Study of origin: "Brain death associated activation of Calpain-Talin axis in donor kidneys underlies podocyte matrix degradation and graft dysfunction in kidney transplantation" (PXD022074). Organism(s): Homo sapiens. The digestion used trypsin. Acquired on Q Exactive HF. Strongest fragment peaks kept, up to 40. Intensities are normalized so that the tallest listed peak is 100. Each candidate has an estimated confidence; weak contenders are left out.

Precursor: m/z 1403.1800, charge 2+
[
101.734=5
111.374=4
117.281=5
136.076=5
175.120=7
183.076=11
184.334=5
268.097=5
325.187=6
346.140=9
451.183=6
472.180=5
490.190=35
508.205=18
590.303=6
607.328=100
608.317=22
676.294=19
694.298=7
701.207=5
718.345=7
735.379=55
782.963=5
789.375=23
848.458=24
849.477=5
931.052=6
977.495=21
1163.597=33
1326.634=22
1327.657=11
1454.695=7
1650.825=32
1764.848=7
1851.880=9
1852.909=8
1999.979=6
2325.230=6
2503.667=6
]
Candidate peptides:
1. (ac)-ASYSGVSLFSNPVQYWEIQPSTFR (90%)
Molecular formula: C130H185N31O39 | Mass error: +0.3 ppm | Share of listed intensity explained: 81% | Bond coverage: 14 of 23 | Protein match: Decorin (DCN, P07585) | Location: 322-345 | Protein's organism: Homo sapiens | Observed mass: 2804.345 Da
Labelled peaks:
Imm-Y	136.076
y1	175.120
b2-H2O	183.076
int. PVQ	325.187
b3-H2O	346.140
b4	451.183
b5-H2O	490.190
b5	508.205
y5-NH3	590.303
y5	607.328
b7-H2O	676.294
b7	694.298
y6-NH3	718.345
y6	735.379
b8-H2O	789.375
y7	848.458
y8	977.495
y9	1163.597
y10	1326.634
y11	1454.695
y13	1650.825
y14	1764.848
y15	1851.880